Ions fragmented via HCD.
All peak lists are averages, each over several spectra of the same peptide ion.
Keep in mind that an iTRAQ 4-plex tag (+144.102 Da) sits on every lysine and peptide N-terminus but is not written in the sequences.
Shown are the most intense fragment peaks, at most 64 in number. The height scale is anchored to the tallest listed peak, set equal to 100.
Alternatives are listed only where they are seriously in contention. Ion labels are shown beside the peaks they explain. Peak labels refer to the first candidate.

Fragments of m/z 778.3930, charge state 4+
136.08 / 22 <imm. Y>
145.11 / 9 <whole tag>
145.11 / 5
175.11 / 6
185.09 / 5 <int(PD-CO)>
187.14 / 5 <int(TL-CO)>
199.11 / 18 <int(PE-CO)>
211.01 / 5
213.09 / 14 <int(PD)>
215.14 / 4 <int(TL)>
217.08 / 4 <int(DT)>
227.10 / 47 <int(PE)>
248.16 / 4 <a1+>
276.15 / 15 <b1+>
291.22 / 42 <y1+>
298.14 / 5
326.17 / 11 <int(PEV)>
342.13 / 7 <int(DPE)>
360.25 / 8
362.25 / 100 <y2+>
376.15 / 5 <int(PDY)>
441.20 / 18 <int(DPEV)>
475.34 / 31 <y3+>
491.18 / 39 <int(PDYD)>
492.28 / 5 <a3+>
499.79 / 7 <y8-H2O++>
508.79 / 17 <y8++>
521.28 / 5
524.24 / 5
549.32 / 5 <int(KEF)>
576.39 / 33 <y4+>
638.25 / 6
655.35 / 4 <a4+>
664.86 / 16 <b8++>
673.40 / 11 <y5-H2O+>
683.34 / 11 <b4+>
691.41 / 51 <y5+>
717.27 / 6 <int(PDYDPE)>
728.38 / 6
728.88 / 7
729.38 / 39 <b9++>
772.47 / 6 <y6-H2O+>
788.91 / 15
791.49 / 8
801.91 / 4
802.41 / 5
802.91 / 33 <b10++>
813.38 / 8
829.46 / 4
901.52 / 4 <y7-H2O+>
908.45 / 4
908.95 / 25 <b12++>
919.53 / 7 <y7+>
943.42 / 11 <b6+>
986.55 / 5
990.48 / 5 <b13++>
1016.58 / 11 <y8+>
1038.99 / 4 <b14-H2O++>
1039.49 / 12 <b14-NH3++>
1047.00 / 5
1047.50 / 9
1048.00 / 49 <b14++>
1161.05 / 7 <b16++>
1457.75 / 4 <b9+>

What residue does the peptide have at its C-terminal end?
Lysine, written K.

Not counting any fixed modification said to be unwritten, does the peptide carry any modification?
Negative.

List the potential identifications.
MIMYEMIKEFPDYDPEVDTLAK
Chance of being right: 0.99